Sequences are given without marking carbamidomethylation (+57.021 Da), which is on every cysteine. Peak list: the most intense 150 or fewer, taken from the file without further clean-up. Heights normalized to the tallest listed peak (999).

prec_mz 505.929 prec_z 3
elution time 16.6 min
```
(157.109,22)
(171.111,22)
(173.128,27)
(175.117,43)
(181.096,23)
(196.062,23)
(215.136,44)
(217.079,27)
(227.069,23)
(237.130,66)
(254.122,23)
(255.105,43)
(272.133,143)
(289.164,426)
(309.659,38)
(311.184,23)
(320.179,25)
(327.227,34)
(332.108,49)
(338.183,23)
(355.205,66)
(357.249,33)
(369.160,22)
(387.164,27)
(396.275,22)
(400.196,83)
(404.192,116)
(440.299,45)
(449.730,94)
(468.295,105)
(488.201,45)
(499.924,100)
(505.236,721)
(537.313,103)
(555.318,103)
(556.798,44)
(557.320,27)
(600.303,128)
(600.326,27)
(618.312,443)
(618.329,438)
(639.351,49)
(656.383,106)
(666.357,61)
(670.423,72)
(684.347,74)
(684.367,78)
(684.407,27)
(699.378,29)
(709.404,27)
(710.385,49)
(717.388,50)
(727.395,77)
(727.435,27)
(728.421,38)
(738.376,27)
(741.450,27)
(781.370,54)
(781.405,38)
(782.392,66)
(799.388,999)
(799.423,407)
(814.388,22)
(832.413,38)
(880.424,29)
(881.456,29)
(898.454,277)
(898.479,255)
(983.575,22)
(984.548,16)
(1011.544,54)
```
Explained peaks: {"175.117": "y1", "289.164": "y2", "404.192": "y3", "618.312": "y5", "309.659": "y5++", "717.388": "y6", "832.413": "y7", "355.205": "b3", "468.295": "b4", "555.318": "b5", "684.367": "b6", "799.388": "b7", "400.196": "b7++", "898.454": "b8", "449.730": "b8++", "1011.544": "b9", "556.798": "b10++", "157.109": "y1-H2O", "272.133": "y2-NH3", "387.164": "y3-NH3", "488.201": "y4-NH3", "600.303": "y5-H2O", "699.378": "y6-H2O", "814.388": "y7-H2O", "237.130": "b2-NH3", "338.183": "b3-NH3", "537.313": "b5-H2O", "666.357": "b6-H2O", "781.370": "b7-H2O", "880.424": "b8-H2O", "881.456": "b8-NH3", "440.299": "a4", "499.924": "precursor-H2O+++", "215.136": "int TL", "217.079": "int SE", "332.108": "int SED"}
Rank 1: RPTLSEDVLTDNR, high, 99%
Calculated monoisotopic mass: 1514.7689 Da | Peptide ends: one end was not made by the enzyme

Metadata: The study checks expression of a recombinant fusion protein (MPB70 C-terminal region with the SARS-CoV-2 spike receptor-binding domain) in Mycobacterium bovis BCG. Culture filtrate and cell lysate of parental BCG and recombinant BCG 70C-RBD were separated by SDS-PAGE, and bands near 40 and 60 kDa were analysed by LC-MS/MS. Experimental condition: organism: Mycobacterium bovis BCG; medium: Sauton medium; extract: SDS-PAGE gel band, in-gel trypsin digest. Protease for the digest: trypsin. Acquisition was done on TripleTOF 5600.